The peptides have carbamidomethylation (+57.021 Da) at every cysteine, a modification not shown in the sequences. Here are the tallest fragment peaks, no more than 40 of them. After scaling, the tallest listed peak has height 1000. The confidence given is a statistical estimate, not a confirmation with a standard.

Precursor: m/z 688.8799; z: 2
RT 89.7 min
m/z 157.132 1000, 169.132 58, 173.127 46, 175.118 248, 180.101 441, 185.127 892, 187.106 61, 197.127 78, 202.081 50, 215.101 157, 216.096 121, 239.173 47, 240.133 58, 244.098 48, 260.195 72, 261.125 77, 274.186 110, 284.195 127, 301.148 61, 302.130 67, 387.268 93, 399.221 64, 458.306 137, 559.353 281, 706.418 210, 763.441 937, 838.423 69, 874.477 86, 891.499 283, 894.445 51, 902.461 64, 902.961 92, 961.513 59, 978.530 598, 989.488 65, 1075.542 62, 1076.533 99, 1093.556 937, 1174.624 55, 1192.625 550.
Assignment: AIVDSQGFTALVR
Est. probability: 0.99
Theoretical neutral mass: 1375.7460 Da
Precursor mass error: -0.5 ppm
Explained intensity: 83%
Backbone bonds with an ion: 11 of 12
Precursor neutral mass: 1375.745 Da
Residues whose order the peaks leave open: A1-I2
What each peak is:
y1+ 175.12
y2+ 274.19
y3+ 387.27
y4+ 458.31
y5+ 559.35
y6+ 706.42
y7+ 763.44
y8+ 891.50
y9+ 978.53
y10+ 1093.56
y11+ 1192.63
b2+ 185.13
b3+ 284.20
b4+ 399.22
y8-NH3+ 874.48
y10-H2O+ 1075.54
y10-NH3+ 1076.53
y11-H2O+ 1174.62
a2+ 157.13
int(VD-CO) 187.11
int(VD) 215.10
int(SQ) 216.10

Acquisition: Proteolysis was carried out with trypsin. Source instrument: Q Exactive.